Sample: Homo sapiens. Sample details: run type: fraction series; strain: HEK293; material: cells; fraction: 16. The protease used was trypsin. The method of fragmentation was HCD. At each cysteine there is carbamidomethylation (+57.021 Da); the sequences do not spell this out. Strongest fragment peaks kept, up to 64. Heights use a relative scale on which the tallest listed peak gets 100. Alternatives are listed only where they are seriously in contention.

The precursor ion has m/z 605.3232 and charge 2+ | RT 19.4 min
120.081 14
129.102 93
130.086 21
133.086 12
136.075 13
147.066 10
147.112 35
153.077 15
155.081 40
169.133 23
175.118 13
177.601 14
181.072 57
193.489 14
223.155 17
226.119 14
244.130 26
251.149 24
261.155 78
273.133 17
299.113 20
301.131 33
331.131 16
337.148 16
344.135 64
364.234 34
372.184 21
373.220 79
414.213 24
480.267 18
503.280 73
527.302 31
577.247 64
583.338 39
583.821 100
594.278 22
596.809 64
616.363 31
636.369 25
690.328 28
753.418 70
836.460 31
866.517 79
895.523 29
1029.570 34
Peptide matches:
  [+43.0058]-HYLHIIENK [very strong]
Modified residues: carbamylation on the N-terminus
Error: +1.4 ppm
Explained intensity: 56%
Backbone bonds with an ion: 7 of 8
Protein match: Phenylalanine--tRNA ligase beta subunit (FARSB, Q9NSD9)
Location: 209-217
Observed mass: 1208.632 Da
Order not fixed by the main ion series: I6-E7
What each peak is:
- y1-H2O, 129.102
- y1-NH3, 130.086
- imm(Y), 136.075
- y1, 147.112
- a1, 153.077
- b1, 181.072
- int. LH-CO, 223.155
- y2-NH3, 244.130
- int. LH, 251.149
- y2, 261.155
- b2, 344.135
- int. LHI, 364.234
- y3-H2O, 372.184
- int. YLH, 414.213
- y4, 503.280
- b4, 594.278
- precursor-NH3++, 596.809
- y5, 616.363
- y6, 753.418
- y7, 866.517
- y8, 1029.570